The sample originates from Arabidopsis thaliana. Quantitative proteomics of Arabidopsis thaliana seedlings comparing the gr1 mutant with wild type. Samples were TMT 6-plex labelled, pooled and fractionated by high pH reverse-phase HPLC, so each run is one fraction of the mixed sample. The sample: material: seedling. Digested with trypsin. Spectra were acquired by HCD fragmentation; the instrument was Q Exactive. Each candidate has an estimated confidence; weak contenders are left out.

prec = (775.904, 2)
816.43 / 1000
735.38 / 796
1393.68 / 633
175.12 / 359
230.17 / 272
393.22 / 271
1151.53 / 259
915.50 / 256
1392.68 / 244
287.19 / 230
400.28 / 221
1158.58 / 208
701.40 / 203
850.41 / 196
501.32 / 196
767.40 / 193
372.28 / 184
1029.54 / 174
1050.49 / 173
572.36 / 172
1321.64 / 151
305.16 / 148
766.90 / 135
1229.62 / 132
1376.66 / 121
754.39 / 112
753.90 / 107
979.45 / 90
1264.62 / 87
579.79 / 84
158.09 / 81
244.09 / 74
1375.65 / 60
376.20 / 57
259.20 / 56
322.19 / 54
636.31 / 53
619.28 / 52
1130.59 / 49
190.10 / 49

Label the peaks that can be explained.
- 175.12: y1 +R
- 322.19: y2 +F
- 393.22: y3 +A
- 636.31: y5 +NE
- 735.38: y6 +V
- 850.41: y7 +D
- 979.45: y8 +E
- 1050.49: y9 +A
- 1151.53: y10 +T
- 1264.62: y11 +L
- 287.19: b1 +[+229.1629]-G
- 400.28: b2 +L
- 501.32: b3 +T
- 572.36: b4 +A
- 701.40: b5 +E
- 816.43: b6 +D
- 915.50: b7 +V
- 1029.54: b8 +N
- 1158.58: b9 +E
- 1229.62: b10 +A
- 158.09: y1-17
- 305.16: y2-17
- 376.20: y3-17
- 619.28: y5-17
- 259.20: a1
- 372.28: a2
- 1130.59: a9
- 766.90: precursor-18(2+)
- 244.09: NE internal
- 230.17: whole tag
- 767.40: precursor-18(2+) iso1

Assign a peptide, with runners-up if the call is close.
[+229.1629]-GLTAEDVNEAFR (high)

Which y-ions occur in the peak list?
y1, y2, y3, y5, y6, y7, y8, y9, y10 and y11.

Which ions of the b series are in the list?
b1, b2, b3, b4, b5, b6, b7, b8, b9 and b10.

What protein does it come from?
Glyceraldehyde-3-phosphate dehydrogenase GAPB, chloroplastic (GAPB, P25857), residues 335 to 346; number of other genes with the same peptide: 2.

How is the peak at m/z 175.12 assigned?
m/z 175.12 is identified as y1, representing the last residue (R), charge 1+.